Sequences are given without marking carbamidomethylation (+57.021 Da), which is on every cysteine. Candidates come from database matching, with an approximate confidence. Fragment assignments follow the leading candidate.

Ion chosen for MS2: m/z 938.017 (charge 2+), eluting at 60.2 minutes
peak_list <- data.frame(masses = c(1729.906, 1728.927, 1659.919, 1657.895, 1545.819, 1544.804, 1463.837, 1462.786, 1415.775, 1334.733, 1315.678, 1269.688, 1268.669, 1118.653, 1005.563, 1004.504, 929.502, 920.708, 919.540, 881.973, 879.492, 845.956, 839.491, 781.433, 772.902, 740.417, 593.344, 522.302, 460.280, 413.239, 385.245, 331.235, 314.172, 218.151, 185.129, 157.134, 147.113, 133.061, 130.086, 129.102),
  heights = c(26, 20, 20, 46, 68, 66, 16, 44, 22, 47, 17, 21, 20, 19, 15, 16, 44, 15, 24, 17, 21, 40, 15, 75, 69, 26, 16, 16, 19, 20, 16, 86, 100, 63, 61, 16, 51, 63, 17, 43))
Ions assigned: y1 +K 147.113 | y2 +A 218.151 | y3 +L 331.235 | y4 +E 460.280 | y8 1005.563 | y9 +I 1118.653 | y11 +SE 1334.733 | y12 +Q 1462.786 | y13²⁺ +V 781.433 | y14²⁺ +E 845.956 | b2 +IA 185.129 | b3 +E 314.172 | b4 +V 413.239 | b11 1268.669 | b12 +F 1415.775 | b13 +E 1544.804 | b13²⁺ 772.902 | b14 +L 1657.895 | b15 +A 1728.927 | y1-H2O 129.102 | y1-NH3 130.086 | a2 157.134 | a4 385.245 | precursor-NH3²⁺ 929.502 | b13 iso1 1545.819
Candidates:
- IAEVQSEIERIFELAK - 99%
Intensity explained: 77%
Cleavages seen: 11 of 15
From protein: Voltage-dependent L-type calcium channel subunit beta-3 (CACNB3, P54284)
Position in protein: 247-262
Taxon: Homo sapiens
Neutral mass: 1874.019 Da
Order taken from the database: I1-A2, S6-E7, E9-I11

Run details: Source organism: Homo sapiens. Fragment ions were generated by HCD.